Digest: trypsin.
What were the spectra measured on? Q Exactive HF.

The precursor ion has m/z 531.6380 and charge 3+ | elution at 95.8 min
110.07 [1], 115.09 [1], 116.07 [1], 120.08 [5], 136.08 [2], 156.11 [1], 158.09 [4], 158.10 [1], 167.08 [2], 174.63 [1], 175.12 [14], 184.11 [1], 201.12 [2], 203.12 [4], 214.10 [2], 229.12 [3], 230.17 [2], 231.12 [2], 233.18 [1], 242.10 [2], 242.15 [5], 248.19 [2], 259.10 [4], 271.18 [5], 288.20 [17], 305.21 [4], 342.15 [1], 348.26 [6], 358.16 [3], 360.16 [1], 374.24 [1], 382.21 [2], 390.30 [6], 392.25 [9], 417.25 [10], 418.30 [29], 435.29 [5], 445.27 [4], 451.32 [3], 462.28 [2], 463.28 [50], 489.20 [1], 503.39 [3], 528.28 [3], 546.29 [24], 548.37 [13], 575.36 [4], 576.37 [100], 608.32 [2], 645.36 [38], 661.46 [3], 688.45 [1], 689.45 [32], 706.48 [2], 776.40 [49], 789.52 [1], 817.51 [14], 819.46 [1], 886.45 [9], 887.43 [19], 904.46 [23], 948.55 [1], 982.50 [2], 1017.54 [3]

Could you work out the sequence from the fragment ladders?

The neutral mass is 1591.892 Da for the 3+ precursor at m/z 531.6380.

Series: y; read from: C-terminus; start: water plus a proton (19.018):
y1 175.12: +156.10 = R
y2 288.20: +113.08 = L/I
y3 417.25: +129.05 = E
y4 546.29: +129.04 = E
y5 645.36: +99.07 = V
y6 776.40: +131.04 = M
y7 904.46: +128.06 = Q
y8 1017.54: +113.08 = L/I
The last y ion falls 575.36 short of MH+, which corresponds to a gap, not read here

b series (read from the N-terminus; start 1.007, a proton):
b1 392.25: +391.24 = S with the terminal +304.21
b2 463.28: +71.03 = A
b3 576.37: +113.09 = L/I
b4 689.45: +113.08 = L/I
b5 817.51: +128.06 = Q
b6 948.55: +131.04 = M

The spectrum matches (+304.21)-SALLQMVEELR, whose calculated mass is 1591.893 Da. These steps cannot tell L from I.

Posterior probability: 0.99
Peaks accounted for: 175.12: y1, 288.20: y2, 417.25: y3, 546.29: y4, 645.36: y5, 776.40: y6, 904.46: y7, 1017.54: y8, 392.25: b1, 463.28: b2, 576.37: b3, 689.45: b4, 817.51: b5, 948.55: b6, 158.09: y1-NH3, 271.18: y2-NH3, 528.28: y4-H2O, 886.45: y7-H2O, 887.43: y7-NH3, 445.27: b2-H2O, 435.29: a2, 548.37: a3, 661.46: a4, 789.52: a5, 201.12: int VE-CO, 203.12: int MV-CO, 229.12: int VE, 231.12: int MV, 242.15: int LQ, 259.10: int EE, 342.15: int MVE-H2O, 358.16: int VEE, 360.16: int MVE, 489.20: int MVEE, 305.21: whole tag